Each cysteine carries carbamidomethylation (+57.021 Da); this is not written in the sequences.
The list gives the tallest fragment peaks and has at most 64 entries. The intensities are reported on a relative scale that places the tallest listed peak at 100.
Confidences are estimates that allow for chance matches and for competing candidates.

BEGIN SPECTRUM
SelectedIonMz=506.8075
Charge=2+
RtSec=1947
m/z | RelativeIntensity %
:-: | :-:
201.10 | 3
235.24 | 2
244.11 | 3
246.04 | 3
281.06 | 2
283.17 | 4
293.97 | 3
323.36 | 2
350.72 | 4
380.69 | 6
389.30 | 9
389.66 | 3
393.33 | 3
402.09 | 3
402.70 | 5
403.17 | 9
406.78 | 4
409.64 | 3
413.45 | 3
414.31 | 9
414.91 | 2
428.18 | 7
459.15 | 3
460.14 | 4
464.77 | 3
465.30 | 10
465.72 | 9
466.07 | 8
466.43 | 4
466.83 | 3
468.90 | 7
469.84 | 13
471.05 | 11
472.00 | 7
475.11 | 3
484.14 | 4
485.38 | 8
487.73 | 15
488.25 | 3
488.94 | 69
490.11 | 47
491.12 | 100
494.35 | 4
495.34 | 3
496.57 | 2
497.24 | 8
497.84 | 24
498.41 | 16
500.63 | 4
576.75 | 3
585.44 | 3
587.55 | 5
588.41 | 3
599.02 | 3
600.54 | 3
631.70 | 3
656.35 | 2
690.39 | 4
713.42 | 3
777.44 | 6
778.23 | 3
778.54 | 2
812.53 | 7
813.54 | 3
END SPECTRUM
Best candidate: SLVGLEGLPK (fair)
Measured neutral mass: 1011.600 Da
Assignments:
* 201.10 = b2
* 244.11 = y2
* 414.31 = y4
* 497.84 = precursor-H2O 2+
* 713.42 = y7
* 812.53 = y8
* 813.54 = y8 isotope

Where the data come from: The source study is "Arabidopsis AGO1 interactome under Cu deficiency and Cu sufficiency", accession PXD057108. Sample species: Arabidopsis thaliana. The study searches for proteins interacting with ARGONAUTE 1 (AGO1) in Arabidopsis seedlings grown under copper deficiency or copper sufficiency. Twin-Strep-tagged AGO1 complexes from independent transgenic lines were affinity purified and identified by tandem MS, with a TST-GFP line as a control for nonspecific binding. Conditions of this sample: strain: Col-0; material: seedlings; time: 12 days growth; extract: Strep-Tactin affinity purification of TST-AGO1 complexes. Proteins were cut into peptides with trypsin. Instrument = Orbitrap Fusion; fragmentation = CID. Low-resolution MS/MS; allow 0.5 m/z on fragment masses.